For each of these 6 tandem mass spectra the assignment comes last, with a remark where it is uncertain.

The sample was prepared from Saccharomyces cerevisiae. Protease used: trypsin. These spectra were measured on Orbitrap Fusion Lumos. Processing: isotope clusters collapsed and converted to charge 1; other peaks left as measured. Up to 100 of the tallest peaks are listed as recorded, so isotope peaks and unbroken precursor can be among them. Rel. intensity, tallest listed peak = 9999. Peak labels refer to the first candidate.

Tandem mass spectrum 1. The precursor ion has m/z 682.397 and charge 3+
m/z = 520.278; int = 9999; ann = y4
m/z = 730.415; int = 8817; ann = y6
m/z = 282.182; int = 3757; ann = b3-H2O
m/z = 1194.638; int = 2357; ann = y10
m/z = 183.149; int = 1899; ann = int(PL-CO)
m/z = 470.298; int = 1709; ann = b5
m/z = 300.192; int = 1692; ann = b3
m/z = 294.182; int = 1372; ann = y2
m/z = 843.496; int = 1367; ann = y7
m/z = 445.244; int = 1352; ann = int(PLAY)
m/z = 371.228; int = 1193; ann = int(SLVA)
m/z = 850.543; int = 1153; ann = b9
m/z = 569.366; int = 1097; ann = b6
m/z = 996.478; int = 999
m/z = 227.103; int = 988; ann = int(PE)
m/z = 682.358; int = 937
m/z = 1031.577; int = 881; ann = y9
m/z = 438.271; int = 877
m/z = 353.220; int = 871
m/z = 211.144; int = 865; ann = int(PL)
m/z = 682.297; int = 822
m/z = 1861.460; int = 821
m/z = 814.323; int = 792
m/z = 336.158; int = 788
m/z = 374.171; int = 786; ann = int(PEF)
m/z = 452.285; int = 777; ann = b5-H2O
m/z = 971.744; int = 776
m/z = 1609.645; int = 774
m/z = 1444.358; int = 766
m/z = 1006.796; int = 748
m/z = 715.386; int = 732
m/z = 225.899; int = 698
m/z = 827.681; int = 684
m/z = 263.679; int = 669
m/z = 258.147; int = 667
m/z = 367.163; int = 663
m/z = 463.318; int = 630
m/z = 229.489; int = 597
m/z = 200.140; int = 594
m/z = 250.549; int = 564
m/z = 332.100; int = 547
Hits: {"VSLVAVPLAYSTLPIPEFK as its M+1 isotope": 0.99}
Protein match: Pre-mRNA-splicing factor CEF1 (CEF1, Q03654) | Residues: 426-444

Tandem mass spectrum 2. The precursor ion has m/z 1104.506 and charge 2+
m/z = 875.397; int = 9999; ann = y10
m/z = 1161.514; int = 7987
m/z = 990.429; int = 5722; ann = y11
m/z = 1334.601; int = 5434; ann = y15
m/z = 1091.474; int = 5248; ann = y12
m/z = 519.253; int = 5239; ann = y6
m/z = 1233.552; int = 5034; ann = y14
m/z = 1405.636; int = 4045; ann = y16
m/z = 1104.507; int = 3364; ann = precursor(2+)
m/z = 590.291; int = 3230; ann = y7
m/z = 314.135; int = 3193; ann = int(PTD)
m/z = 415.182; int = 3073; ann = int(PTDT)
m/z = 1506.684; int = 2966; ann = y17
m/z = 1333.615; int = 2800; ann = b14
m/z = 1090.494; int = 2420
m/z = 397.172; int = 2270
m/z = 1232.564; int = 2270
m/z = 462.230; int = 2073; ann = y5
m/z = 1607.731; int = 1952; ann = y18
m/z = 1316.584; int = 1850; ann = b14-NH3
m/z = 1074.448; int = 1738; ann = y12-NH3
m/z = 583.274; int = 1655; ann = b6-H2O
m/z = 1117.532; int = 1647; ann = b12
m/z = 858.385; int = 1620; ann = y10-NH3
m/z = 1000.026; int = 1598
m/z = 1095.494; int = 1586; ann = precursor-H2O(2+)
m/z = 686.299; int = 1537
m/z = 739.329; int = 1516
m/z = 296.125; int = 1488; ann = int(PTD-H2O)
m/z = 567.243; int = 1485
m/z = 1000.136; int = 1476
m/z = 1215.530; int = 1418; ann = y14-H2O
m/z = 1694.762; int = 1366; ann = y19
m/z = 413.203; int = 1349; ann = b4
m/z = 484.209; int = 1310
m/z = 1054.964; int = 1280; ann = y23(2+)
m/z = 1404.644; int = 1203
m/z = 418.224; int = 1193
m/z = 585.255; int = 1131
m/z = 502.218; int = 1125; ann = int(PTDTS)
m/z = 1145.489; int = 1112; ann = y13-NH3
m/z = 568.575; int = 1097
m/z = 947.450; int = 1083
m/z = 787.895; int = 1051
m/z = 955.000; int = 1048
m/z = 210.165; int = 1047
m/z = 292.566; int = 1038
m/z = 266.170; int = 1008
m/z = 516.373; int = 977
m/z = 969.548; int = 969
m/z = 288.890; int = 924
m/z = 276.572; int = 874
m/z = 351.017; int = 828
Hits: {"VPTDTSTTATAATN[Deamidated]GNNAGGGSNK": 0.98}
Protein match: Mediator of RNA polymerase II transcription subunit 6 (MED6, P38782) | Residues: 204-227

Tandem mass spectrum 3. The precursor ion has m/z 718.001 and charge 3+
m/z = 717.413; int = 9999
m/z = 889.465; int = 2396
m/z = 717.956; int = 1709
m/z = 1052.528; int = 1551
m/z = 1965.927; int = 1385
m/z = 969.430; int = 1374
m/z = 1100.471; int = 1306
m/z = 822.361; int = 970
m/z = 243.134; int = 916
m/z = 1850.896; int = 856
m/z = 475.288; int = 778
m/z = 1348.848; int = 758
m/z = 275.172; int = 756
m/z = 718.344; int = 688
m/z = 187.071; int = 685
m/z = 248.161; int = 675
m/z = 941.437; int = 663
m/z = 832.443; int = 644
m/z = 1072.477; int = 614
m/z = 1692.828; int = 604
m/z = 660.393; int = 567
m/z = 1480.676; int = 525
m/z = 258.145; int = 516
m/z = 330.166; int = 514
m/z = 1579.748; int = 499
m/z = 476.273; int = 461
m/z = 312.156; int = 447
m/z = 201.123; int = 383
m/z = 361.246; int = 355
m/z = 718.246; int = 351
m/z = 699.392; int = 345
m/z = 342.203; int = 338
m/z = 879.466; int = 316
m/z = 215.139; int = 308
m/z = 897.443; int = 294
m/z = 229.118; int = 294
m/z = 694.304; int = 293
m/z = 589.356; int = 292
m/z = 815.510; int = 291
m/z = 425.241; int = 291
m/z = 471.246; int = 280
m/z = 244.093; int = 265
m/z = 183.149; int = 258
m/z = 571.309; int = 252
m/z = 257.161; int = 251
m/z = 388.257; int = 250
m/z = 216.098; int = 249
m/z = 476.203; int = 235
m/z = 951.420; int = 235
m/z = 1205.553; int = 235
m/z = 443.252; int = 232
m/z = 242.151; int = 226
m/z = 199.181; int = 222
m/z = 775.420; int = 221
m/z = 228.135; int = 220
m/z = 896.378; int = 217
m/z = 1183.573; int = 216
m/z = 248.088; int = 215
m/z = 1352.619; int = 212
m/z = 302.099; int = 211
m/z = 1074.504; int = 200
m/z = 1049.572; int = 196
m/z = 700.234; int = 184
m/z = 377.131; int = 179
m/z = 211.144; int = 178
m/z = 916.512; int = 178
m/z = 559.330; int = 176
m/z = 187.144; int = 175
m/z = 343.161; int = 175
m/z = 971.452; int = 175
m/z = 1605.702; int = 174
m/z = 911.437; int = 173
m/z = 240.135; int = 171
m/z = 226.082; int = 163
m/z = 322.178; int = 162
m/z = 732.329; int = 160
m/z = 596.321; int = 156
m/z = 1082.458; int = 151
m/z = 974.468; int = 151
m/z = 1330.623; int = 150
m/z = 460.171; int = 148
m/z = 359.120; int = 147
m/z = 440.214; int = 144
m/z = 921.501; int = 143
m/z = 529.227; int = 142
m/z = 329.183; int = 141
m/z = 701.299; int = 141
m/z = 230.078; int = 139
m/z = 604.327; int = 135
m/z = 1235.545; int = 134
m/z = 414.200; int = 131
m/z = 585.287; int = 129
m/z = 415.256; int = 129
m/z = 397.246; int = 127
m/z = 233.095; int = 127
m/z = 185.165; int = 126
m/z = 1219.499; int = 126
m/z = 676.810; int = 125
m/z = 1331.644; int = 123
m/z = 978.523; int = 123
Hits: no peptide assigned

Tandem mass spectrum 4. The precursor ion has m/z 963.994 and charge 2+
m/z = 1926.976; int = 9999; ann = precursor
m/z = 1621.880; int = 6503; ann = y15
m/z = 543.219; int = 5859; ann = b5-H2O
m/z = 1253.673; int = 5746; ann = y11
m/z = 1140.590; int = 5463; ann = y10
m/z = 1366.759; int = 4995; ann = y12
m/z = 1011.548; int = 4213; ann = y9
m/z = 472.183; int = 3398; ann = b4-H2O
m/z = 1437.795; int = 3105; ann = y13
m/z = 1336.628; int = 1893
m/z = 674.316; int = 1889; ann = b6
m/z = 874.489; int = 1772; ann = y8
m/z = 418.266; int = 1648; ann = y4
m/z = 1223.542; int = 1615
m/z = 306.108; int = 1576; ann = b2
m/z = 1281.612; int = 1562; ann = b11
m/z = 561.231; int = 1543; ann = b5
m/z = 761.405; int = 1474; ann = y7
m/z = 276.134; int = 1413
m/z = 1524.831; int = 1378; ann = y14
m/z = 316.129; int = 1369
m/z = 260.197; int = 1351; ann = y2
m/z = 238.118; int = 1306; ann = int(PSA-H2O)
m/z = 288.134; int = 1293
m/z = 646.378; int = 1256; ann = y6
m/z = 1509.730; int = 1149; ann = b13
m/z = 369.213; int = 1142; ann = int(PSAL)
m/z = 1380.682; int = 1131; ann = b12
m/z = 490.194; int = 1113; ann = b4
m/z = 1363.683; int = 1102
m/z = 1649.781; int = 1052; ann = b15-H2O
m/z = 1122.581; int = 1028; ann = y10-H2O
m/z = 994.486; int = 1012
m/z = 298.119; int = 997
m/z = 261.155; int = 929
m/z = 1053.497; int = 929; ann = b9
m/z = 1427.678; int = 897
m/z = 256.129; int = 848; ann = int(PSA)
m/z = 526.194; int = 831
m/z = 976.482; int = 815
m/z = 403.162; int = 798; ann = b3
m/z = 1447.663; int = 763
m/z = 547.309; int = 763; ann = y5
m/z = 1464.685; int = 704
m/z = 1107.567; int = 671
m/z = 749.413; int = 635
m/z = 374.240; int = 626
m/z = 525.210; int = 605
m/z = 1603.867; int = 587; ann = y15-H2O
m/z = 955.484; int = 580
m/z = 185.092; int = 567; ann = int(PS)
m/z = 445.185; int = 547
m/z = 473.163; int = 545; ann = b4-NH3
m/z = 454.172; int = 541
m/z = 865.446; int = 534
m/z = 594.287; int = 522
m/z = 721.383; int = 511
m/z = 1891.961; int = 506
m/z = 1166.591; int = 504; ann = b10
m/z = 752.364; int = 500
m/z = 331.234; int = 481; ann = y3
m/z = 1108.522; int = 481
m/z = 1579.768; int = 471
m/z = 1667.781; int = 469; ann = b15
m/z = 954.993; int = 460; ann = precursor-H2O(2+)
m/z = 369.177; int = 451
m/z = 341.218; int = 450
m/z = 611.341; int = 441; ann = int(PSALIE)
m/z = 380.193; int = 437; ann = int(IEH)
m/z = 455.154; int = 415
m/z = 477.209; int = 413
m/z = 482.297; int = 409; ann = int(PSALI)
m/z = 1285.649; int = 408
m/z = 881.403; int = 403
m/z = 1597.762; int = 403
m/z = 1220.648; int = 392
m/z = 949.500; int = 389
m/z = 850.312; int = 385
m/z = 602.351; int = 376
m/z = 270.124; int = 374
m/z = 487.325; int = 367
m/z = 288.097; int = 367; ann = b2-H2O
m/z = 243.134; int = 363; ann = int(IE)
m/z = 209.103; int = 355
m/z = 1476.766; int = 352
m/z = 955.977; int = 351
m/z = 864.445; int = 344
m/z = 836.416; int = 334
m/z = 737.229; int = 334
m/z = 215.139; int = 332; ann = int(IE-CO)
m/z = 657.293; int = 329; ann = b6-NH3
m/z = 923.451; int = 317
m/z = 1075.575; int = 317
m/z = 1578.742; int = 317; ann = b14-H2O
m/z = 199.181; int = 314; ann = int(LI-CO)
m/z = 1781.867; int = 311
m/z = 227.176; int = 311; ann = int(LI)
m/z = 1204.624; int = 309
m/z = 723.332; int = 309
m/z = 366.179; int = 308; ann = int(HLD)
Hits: {"[Formyl]-YNPSALIEHLDVESALK": 0.80}

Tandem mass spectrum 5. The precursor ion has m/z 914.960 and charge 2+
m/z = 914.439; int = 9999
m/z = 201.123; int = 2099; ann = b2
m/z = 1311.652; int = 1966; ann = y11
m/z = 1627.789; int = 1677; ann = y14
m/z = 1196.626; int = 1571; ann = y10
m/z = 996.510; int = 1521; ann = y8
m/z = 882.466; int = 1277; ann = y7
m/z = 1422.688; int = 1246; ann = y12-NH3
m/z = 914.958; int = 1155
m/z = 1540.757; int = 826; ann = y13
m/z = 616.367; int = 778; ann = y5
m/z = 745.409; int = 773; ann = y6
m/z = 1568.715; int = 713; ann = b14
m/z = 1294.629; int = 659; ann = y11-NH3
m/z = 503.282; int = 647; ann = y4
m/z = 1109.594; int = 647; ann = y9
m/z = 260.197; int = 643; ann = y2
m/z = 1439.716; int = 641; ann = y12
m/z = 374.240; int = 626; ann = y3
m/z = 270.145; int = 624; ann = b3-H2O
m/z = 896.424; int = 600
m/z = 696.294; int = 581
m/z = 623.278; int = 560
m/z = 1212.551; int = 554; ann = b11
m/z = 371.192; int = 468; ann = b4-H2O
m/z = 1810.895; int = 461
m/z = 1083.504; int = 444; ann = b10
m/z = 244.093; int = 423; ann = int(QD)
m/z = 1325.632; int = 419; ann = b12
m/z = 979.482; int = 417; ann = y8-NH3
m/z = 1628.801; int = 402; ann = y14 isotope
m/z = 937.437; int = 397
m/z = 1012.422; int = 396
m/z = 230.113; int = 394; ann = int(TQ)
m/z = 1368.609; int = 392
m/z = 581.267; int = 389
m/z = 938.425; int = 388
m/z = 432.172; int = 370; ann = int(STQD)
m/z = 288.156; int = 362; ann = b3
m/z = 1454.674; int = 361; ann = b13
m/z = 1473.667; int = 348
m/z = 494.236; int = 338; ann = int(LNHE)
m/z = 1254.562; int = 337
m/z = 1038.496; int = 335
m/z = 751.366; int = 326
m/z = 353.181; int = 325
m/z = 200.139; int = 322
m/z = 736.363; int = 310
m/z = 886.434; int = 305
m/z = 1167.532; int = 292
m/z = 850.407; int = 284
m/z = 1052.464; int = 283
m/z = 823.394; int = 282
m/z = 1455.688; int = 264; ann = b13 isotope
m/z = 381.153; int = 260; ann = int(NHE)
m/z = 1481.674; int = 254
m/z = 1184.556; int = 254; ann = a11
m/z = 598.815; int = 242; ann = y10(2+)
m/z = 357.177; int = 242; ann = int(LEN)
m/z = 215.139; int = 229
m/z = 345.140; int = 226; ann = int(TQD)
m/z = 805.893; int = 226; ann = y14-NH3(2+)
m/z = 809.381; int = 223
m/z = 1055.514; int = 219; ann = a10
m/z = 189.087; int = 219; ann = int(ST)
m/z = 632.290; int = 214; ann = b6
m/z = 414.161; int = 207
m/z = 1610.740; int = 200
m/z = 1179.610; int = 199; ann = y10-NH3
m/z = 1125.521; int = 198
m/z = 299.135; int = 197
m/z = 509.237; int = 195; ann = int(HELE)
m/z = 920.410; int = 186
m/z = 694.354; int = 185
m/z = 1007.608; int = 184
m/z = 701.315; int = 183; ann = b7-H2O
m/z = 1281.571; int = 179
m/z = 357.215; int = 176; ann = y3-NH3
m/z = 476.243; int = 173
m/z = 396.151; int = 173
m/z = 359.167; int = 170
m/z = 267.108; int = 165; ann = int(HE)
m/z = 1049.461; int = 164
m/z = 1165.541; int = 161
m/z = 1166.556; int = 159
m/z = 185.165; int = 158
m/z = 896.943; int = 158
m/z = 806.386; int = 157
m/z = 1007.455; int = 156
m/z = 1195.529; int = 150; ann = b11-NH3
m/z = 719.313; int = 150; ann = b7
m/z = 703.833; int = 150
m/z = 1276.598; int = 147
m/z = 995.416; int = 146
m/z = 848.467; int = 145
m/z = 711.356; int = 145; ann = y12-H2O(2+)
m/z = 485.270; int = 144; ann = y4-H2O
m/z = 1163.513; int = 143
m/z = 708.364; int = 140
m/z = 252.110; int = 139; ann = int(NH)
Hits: {"SLSTQDSLNHELENLK as its M+1 isotope": 0.99}
Protein match: DNA repair protein RAD50 (RAD50, P12753) | Residues: 463-478

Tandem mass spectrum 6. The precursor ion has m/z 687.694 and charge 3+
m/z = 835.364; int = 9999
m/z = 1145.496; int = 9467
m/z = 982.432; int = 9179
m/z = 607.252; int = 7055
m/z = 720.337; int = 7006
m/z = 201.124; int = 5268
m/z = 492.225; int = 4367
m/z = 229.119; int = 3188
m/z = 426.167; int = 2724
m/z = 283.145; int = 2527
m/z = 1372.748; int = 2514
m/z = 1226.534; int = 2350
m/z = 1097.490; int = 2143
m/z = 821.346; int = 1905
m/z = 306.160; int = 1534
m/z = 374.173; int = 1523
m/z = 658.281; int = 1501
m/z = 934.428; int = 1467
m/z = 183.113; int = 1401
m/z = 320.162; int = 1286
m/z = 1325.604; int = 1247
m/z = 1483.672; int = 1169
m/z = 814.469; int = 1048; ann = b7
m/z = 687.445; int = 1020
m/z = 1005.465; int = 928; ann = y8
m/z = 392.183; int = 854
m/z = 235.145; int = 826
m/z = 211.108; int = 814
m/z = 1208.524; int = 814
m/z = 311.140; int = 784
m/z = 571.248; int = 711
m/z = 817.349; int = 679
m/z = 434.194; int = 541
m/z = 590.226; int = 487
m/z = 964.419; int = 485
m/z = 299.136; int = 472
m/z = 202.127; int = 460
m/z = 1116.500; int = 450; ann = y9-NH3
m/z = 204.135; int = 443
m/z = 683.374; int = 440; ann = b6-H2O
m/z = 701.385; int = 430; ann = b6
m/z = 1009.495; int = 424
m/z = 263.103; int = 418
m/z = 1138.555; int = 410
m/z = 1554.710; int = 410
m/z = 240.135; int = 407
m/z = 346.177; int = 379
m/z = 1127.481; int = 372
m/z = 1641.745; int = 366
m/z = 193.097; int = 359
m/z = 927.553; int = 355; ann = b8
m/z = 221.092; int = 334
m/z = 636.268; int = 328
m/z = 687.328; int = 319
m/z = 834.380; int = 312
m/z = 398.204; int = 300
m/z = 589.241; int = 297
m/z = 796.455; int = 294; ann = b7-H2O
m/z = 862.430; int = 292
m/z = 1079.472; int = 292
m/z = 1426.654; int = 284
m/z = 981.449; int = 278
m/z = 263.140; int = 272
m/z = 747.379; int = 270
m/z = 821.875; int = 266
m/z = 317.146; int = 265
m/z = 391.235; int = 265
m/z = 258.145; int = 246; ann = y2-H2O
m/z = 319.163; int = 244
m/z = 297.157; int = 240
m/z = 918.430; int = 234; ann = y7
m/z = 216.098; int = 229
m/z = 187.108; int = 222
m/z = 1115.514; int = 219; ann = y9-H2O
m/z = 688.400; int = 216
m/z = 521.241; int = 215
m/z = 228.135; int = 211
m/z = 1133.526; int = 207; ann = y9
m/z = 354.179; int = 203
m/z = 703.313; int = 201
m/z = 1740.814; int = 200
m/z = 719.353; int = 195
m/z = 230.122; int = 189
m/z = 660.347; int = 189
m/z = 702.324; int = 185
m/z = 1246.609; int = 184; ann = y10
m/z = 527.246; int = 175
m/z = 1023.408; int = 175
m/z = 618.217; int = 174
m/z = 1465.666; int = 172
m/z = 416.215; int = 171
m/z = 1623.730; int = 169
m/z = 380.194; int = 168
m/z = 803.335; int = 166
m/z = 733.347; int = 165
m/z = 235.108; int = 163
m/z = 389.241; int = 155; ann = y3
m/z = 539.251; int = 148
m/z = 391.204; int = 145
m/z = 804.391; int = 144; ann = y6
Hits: {"KTQELTLLQSNNDWLEK as its M+1 isotope": 0.90}
Protein match: Protein MLP1 (MLP1, Q02455) | Residues: 200-216